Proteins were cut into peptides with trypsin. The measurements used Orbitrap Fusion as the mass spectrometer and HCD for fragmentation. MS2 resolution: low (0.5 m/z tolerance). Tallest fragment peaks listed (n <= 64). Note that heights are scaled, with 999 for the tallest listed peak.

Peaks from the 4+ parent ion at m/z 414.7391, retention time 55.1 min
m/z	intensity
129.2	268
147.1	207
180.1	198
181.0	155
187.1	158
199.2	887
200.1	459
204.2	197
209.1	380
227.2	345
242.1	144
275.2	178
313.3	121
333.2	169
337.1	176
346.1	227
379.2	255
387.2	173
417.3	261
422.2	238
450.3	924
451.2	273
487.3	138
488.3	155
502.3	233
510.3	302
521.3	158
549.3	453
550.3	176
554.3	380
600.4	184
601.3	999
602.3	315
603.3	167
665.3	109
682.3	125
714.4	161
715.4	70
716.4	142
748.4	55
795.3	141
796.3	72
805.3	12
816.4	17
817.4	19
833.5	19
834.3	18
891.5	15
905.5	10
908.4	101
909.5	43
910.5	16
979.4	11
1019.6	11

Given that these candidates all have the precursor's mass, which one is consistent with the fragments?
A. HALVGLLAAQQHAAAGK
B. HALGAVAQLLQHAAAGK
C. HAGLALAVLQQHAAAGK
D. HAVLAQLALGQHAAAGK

Pick B, HALGAVAQLLQHAAAGK.

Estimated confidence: firm, 99%
Peaks accounted for: y1 147.1 | y2-NH3 187.1 | y2 204.2 | b2 209.1 | y3 275.2 | y4 346.1 | b4 379.2 | y5 417.3 | b9-H2O++ or a5 422.2 | b5 450.3 | b5 iso1 451.2 | b10++ 488.3 | a6 521.3 | b6 549.3 | b6 iso1 550.3 | y6 554.3 | y7-NH3 665.3 | y7 682.3 | b8 748.4 | y8 795.3 | y8 iso1 796.3 | y9 908.4 | y9 iso1 909.5